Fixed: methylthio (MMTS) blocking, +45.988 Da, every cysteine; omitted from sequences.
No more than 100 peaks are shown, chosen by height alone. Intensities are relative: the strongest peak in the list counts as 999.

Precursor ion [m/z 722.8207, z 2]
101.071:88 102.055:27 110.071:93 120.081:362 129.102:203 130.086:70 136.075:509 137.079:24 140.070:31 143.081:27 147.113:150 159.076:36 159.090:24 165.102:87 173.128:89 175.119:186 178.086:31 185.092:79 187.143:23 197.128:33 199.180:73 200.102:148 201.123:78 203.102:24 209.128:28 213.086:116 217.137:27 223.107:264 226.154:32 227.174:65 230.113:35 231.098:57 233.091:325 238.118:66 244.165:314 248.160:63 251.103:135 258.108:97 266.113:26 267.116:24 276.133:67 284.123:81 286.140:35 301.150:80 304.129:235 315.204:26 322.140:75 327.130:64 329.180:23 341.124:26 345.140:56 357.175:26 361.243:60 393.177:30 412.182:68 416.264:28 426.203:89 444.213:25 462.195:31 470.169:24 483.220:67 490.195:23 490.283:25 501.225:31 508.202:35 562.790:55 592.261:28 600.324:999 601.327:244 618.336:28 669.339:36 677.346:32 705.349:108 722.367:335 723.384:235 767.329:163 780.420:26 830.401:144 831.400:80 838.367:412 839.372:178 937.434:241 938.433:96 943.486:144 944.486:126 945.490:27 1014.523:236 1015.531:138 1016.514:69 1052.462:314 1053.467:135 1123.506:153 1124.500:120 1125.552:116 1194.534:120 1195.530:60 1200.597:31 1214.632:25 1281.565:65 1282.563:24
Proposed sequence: YSAADVACW[+15.9949]GALR - strong, 90%
Mods: oxidation on W9; Monoisotopic mass: 1443.6275 Da; Precursor error: -0.5 ppm; Matched intensity: 39%; Cleavages seen: 10 of 12; Neutral mass: 1443.627 Da
Ion assignments: 136.075 imm(Y), 838.367 y7, 233.091 b2-H2O, 1052.462 y9, 223.107 a2, 937.434 y8, 304.129 b3-H2O, 175.119 y1, 839.372 y7 M+1, 767.329 y6, 1123.506 y10, 251.103 b2, 1053.467 y9 M+1, 1124.500 y10 M+1, 1194.534 y11, 258.108 internal AAD, 938.433 y8 M+1, 322.140 b3, 1281.565 y12, 1195.530 y11 M+1, 345.140 internal SAAD, 286.140 internal ADV, 508.202 b5, 230.113 internal SAA, 393.177 b4, 618.336 y5, 416.264 y4, 357.175 internal AADV, 1282.563 y12 M+1, 137.079 imm(Y) M+1, 159.090 imm(W), 490.195 b5-H2O

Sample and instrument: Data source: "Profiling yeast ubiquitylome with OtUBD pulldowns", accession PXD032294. In terms of species, the sample is from Saccharomyces cerevisiae. The sample: material: whole cell lysate, affinity pulldown eluate; medium: YPD; time: mid-exponential phase. Proteins were cut into peptides with trypsin. The measurements were made on Q Exactive.